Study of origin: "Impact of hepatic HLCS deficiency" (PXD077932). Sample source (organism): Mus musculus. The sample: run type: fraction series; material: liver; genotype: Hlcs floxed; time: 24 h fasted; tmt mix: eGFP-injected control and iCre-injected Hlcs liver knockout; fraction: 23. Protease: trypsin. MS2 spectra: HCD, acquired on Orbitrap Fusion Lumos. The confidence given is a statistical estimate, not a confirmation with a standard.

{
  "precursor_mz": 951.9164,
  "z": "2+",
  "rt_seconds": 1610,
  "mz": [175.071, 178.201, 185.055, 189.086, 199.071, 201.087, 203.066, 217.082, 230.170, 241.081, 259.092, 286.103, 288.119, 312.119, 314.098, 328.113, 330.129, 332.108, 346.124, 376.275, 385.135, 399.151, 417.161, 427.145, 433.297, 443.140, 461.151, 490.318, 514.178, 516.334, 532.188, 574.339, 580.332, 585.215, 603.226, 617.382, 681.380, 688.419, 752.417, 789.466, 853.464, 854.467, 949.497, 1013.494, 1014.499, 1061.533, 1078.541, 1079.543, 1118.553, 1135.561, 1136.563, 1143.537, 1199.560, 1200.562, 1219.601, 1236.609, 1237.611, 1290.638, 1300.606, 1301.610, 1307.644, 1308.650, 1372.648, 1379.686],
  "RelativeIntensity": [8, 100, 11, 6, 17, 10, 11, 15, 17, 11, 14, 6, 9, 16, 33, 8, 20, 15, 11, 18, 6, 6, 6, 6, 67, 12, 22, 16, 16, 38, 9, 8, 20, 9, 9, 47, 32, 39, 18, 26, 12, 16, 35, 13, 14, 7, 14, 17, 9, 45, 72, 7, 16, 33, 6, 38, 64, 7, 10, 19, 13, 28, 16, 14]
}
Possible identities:
1. DSEEAATGEC[Carbamidomethyl]TATM[Oxidation]GK[TMT6plex] 0.99
Mods: carbamidomethylation on C10, oxidation on M14 and a TMT 6/10/11-plex tag on K16 | Molecular formula: C71[13C]4H124N19[15N]O33S2 | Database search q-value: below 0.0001 | From protein: HMW kininogen-II (Kng2, Q6S9I3) | Protein positions: 98-113 | Residues whose order the peaks leave open: D1-S2, G8-E9
Labelled peaks: y(2) (433.297); y(4)-64 (617.382); y(9)-64 (1135.561); y(5)-64 (688.419); y(3)-64 (516.334); y(10)-64 (1236.609); y(7)-64 (949.497); b(3)-18 (314.098); y(4) (681.380); y(6)-64 (789.466); b(4) (461.151); y(3) (580.332); EEA internal (330.129); y(5) (752.417); y(1) (376.275); y(8)-64 iso1 (1079.543); whole tag (230.170); y(9) (1199.560); EEA-18 internal (312.119); b(5)-18 (514.178); b(3) (332.108); y(8)-64 (1078.541); y(7) iso1 (1014.499); y(7) (1013.494); y(11)-64 (1307.644); y(6) (853.464); b(4)-18 (443.140); b(2) (203.066); SEE internal (346.124); b(2)-18 (185.055); y(10) (1300.606); b(5) (532.188); b(6)-18 (585.215); TGE internal (288.119); b(6) (603.226); SEE-18 internal (328.113); a(2) (175.071); SEEA internal (417.161)